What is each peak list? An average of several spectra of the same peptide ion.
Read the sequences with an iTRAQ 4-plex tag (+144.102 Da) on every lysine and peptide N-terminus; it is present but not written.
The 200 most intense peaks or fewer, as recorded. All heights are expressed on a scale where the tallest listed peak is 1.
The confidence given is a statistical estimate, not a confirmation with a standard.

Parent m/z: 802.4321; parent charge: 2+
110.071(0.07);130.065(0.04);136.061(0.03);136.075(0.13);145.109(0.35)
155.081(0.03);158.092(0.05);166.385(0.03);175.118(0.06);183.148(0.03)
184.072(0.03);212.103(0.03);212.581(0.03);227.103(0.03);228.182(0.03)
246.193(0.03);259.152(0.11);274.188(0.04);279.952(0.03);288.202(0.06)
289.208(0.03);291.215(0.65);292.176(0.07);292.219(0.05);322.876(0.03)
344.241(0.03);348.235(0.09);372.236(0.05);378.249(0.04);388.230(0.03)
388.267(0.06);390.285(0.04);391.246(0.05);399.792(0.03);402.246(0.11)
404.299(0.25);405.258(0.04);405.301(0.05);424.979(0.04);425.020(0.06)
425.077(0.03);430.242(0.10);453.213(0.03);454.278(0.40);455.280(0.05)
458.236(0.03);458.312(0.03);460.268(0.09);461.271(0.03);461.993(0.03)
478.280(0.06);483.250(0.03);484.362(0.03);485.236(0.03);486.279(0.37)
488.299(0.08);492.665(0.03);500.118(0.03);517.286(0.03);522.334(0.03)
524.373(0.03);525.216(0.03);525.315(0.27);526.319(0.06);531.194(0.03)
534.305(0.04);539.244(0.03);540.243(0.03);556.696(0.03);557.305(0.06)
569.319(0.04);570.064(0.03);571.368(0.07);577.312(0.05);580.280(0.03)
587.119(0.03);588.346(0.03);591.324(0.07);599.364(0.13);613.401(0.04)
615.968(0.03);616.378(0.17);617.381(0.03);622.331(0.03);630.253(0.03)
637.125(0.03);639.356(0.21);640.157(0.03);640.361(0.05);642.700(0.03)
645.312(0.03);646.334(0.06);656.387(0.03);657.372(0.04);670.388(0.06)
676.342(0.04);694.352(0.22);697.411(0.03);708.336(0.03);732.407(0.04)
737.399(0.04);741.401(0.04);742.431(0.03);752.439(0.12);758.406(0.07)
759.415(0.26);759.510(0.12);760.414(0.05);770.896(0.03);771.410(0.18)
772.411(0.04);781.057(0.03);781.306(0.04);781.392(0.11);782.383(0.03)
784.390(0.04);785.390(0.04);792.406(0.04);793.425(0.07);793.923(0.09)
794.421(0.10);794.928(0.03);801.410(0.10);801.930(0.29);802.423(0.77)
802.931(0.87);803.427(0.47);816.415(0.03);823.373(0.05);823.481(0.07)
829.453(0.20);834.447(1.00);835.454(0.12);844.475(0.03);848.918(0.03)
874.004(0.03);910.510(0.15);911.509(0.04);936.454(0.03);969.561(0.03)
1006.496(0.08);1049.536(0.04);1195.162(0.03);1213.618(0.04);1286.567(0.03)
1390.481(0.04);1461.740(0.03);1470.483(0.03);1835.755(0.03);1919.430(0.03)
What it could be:
#1 FVSTDSALNAYK | 0.99
Calculated mass: 1602.8497 Da
Share of listed intensity explained: 44%
Bonds covered: 10 of 11
Residues the ladder does not order: T4-D5
Ions assigned: imm. Y (136.08) | cleaved tag (145.11) | y1-NH3 (274.19) | y1 (291.22) | b1 (292.18) | y1 iso1 (292.22) | b2 (391.25) | y2 (454.28) | y2 iso1 (455.28) | b3-H2O (460.27) | b3-H2O iso1 (461.27) | b3 (478.28) | y3 (525.32) | y3 iso1 (526.32) | y4-NH3 (622.33) | y4 (639.36) | y4 iso1 (640.36) | b5-H2O (676.34) | b5 (694.35) | y5 (752.44) | b6 (781.39) | b6 iso1 (782.38) | precursor-H2O^2+ (793.43) | precursor-NH3^2+ (793.92) | precursor-NH3^2+ iso1 (794.42) | precursor-NH3^2+ iso2 (794.93) | precursor^2+ (802.42) | precursor^2+ iso1 (802.93) | precursor^2+ iso2 (803.43) | y6 (823.48) | y7 (910.51) | y7 iso1 (911.51) | y10 (1213.62)

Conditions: Species sampled: Plasmodium falciparum. Tandem mass spectra were obtained by HCD.